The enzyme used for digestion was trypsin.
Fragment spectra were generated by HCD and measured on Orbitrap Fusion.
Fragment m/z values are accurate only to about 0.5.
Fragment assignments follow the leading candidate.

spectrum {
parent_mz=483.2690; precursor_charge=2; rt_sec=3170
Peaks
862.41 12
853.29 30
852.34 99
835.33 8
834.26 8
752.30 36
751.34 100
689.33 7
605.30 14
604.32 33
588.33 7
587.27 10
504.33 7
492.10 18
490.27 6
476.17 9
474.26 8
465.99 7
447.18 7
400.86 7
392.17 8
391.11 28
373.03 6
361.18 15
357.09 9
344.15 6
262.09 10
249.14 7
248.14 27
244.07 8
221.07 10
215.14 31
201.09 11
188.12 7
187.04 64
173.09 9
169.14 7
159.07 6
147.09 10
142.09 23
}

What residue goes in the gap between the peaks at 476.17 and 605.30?
The match is glutamate (E): gap 129.13, residue mass 129.04.

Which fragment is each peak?
y1: 147.09
y2: 248.14
y3: 361.18
y4: 490.27
y5: 604.32
y6: 751.34
y7: 852.34
b2: 215.14
b4: 476.17
b5: 605.30
y7-NH3: 835.33
b3-H2O: 344.15
a2: 187.04
b5-H2O or y5-NH3: 587.27
prec-H2O(2+): 474.26
y6 iso1: 752.30
y7 iso1: 853.29

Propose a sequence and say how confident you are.
ITFNEITK (0.99)

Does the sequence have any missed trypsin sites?
No missed sites.